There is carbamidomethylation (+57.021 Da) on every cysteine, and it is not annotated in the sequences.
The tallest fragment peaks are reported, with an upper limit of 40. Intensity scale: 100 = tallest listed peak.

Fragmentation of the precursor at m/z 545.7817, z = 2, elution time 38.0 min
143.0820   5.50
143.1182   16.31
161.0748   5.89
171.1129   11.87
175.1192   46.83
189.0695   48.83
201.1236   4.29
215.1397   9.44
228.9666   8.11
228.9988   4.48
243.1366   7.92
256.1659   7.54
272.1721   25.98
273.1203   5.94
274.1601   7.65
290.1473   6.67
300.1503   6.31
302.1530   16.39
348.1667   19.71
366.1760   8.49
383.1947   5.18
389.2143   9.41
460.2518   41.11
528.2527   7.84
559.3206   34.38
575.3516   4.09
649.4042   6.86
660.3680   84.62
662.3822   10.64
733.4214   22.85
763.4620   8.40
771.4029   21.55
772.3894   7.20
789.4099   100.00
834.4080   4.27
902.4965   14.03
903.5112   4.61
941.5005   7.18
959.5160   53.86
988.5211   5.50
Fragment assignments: int GI-CO 143.1182, a2 161.0748, int GI 171.1129, y1 175.1192, b2 189.0695, int TV 201.1236, int IE-CO 215.1397, int IE 243.1366, y2-NH3 273.1203, a3 274.1601, y2 290.1473, b3 302.1530, y3 389.2143, y4 460.2518, y5 559.3206, y6 660.3680, y7-H2O 771.4029, y7-NH3 772.3894, y7 789.4099, y8 902.4965, y9-H2O 941.5005, y9 959.5160
Suggested sequence: MGIETVAVDR
Probability correct: 99%
Molecular formula: C45H79N13O16S
Error: +0.0 ppm
Share of listed intensity explained: 77%
Bonds covered: 9 of 9
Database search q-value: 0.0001

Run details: Sample conditions: organism: Metallosphaera javensis; material: whole cells; treatment: none (host monoculture). Proteins were proteolysed with trypsin. Instrument and fragmentation method: Orbitrap Exploris 480, HCD.